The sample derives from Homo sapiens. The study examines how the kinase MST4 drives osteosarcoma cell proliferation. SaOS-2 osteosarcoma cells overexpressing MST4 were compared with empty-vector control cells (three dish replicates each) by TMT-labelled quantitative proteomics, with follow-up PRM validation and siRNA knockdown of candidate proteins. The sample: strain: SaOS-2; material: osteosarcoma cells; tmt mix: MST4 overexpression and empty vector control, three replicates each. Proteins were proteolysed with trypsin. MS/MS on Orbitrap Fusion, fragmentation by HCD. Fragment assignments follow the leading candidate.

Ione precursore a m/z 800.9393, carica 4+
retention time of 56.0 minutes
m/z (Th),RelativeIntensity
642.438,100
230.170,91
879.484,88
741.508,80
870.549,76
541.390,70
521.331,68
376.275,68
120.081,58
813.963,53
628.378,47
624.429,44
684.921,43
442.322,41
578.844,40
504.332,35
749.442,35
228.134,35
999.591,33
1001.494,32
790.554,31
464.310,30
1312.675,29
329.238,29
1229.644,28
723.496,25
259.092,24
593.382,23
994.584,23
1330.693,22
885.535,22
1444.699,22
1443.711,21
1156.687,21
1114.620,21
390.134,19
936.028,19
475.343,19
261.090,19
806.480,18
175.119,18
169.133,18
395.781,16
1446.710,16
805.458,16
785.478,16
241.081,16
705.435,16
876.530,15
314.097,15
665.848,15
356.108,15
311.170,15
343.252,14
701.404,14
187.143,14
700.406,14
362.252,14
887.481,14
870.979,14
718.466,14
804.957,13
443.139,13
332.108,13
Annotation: 376.275 y1 +K(+229.16), 790.554 y3 +GK(+229.16), 395.781 y3(2+), 464.310 y4(2+) +H, 521.331 y5(2+) +N, 1156.687 y6 +D, 578.844 y6(2+), 628.378 y7(2+) +V, 684.921 y8(2+) +L, 749.442 y9(2+) +E, 813.963 y10(2+) +E, 879.484 y11(2+) +M, 936.028 y12(2+) +I, 329.238 b1 +(+229.16)-V, 442.322 b2 +L, 541.390 b3 +V, 642.438 b4 +T, 741.508 b5 +V, 870.549 b6 +E, 999.591 b7 +E, 1114.620 b8 +D, 1229.644 b9 +D, 1330.693 b10 +T, 804.957 y10-H2O(2+), 805.458 y10-NH3(2+), 624.429 b4-H2O, 723.496 b5-H2O, 1312.675 b10-H2O, 241.081 internal EE-H2O, 259.092 internal EE, 261.090 internal ME, 314.097 internal DDT-H2O, 332.108 internal DDT, 390.134 internal MEE, 230.170 cleaved tag
Top hit: (+229.16)-VLVTVEEDDTIMEELVDNHGK(+229.16)K(+229.16) - confident
Modified residues: a TMT 6/10/11-plex tag on the N-terminus, a TMT 6/10/11-plex tag on K21 and a TMT 6/10/11-plex tag on K22 | Formula: C131[13C]12H237N30[15N]3O46S | Precursor error: +0.8 ppm | Backbone bonds with an ion: 20 of 21 | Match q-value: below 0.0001 | From protein: N-acetylneuraminate-9-phosphate synthase (NANS, Q9NR45) | Protein positions: 335-356 | Neutral mass: 3199.728 Da | Order taken from the database: G20-K21